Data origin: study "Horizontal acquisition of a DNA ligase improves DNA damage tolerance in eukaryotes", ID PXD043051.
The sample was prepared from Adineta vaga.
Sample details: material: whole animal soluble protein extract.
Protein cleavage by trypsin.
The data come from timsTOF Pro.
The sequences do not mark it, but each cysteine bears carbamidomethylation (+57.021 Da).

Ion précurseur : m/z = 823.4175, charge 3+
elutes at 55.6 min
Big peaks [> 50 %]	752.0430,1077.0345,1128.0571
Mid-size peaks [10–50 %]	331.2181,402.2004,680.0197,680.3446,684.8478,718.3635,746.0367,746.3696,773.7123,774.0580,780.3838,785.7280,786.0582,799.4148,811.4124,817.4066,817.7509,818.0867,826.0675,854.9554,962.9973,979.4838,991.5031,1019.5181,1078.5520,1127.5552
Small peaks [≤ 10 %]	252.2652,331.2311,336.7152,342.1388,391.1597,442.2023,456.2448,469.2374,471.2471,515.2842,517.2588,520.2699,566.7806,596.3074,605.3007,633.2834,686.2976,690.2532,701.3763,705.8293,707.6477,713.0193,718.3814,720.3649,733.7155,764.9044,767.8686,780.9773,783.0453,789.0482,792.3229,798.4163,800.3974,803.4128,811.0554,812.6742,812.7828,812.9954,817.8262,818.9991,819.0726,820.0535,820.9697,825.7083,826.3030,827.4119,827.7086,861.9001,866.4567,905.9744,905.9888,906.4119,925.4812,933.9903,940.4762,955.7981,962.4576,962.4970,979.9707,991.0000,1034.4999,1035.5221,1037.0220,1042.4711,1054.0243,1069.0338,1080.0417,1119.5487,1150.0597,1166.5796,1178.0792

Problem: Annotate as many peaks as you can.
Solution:
- y21+++, 752.0430
- y20++, 1077.0345
- y21++ M+1, 1128.0571
- parent-NH3+++ M+1, 818.0867
- y21++, 1127.5552
- y19++, 1019.5181
- parent-NH3+++, 817.7509
- y2+, 331.2181
- y11++, 684.8478
- y14++, 854.9554
- parent-H2O+++, 817.4066
- y18++ M+1, 991.5031
- y22++, 1178.0792
- y16++, 933.9903
- y18++, 991.0000
- y13++, 798.4163
- y9++, 566.7806
- y17++, 962.4970
- y16-NH3++, 925.4812
- y5++, 336.7152
- internal-ELID, 471.2471

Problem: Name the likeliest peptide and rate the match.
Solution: LTTN[+0.9840]GGGGTLNLHVSDEELIDRR
Match probability: 98%